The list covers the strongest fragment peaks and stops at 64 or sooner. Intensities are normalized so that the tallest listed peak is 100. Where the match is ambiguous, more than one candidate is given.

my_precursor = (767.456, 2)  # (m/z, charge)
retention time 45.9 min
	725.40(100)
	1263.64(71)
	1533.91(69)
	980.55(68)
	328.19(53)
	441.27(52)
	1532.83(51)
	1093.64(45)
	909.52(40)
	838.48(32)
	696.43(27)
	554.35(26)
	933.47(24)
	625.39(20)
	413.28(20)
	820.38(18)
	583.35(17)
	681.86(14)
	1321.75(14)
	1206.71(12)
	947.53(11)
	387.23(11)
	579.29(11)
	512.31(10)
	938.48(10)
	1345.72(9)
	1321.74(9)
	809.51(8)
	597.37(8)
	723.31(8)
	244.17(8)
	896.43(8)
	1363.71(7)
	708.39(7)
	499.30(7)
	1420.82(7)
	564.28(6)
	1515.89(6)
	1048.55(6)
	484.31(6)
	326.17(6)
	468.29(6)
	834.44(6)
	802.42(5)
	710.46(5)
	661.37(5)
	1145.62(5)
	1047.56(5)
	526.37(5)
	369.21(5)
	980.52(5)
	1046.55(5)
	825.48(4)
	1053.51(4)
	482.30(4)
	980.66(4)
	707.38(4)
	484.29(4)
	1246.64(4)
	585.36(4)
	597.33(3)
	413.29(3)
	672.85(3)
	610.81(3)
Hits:
1) LVDIIAAIPESHKK	0.99
PTMs: none
Formula: C70H120N18O20
Calculated monoisotopic mass: 1532.8926 Da
Backbone bonds with an ion: 9 of 13
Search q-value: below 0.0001
Residues whose order the peaks leave open: P9-E10, S11-K14
What each peak is: 499.30 -> y4, 725.40 -> y6, 838.48 -> y7, 909.52 -> y8, 980.55 -> y9, 1093.64 -> y10, 1206.71 -> y11, 1321.75 -> y12, 1420.82 -> y13, 328.19 -> b3, 441.27 -> b4, 554.35 -> b5, 625.39 -> b6, 696.43 -> b7, 809.51 -> b8, 707.38 -> y6-H2O, 413.28 -> a4, 1533.91 -> precursor, 579.29 -> internal PESHK

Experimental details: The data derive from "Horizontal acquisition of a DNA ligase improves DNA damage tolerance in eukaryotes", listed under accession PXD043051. Sampled organism(s): Adineta vaga. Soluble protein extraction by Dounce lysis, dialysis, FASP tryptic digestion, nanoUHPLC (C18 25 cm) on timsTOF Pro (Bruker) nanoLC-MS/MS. Experimental condition: material: whole animal soluble protein extract. Proteolytic enzyme: trypsin. MS used: timsTOF Pro.